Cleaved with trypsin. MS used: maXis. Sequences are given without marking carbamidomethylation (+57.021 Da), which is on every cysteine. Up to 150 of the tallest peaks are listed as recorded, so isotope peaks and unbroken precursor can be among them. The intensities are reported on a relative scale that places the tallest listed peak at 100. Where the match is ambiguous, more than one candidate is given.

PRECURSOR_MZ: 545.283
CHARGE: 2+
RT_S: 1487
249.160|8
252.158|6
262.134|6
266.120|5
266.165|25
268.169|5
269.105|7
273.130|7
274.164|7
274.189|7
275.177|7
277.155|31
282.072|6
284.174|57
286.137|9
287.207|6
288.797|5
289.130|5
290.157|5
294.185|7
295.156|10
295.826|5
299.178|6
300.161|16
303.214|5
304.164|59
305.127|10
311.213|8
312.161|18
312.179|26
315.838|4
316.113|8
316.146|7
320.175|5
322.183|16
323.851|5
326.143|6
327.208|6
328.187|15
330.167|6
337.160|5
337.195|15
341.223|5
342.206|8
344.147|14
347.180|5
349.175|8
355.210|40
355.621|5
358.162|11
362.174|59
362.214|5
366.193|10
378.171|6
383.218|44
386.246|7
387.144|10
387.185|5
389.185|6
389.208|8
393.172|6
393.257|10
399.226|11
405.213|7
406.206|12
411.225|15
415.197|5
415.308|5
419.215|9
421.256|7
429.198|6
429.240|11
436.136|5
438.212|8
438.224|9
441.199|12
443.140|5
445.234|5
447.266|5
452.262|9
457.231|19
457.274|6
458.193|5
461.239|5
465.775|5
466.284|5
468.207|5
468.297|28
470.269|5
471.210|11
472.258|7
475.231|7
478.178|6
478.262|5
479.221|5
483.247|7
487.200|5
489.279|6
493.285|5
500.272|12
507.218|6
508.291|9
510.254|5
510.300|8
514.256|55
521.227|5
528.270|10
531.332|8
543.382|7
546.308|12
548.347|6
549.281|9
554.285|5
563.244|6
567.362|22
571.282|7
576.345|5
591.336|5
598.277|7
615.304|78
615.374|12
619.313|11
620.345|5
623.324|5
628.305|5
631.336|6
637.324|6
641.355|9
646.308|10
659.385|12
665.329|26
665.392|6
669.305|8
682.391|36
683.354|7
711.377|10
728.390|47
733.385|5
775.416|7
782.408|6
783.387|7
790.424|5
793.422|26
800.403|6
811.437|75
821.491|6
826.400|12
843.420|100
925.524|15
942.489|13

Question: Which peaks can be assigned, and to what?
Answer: 312.179 = y2 | 383.218 = y3 | 514.256 = y4 | 615.304 = y5 | 728.390 = y6 | 843.420 = y7 | 942.489 = y8 | 362.174 = b3 | 295.156 = y2-NH3 | 366.193 = y3-NH3 | 598.277 = y5-NH3 | 826.400 = y7-NH3 | 328.187 = int VDL | 330.167 = int DLT

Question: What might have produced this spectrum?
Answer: FVDLTMAHR (very high, 99%)
Likely co-fragmented peptide: YLEDVLAHK/2 at m/z 544.30, with 277.155 = b2 | 284.174 = y2 | 355.210 = y3 | 468.297 = y4 | 521.227 = b4 | 567.362 = y5 | 682.391 = y6 | 733.385 = b6 | 811.437 = y7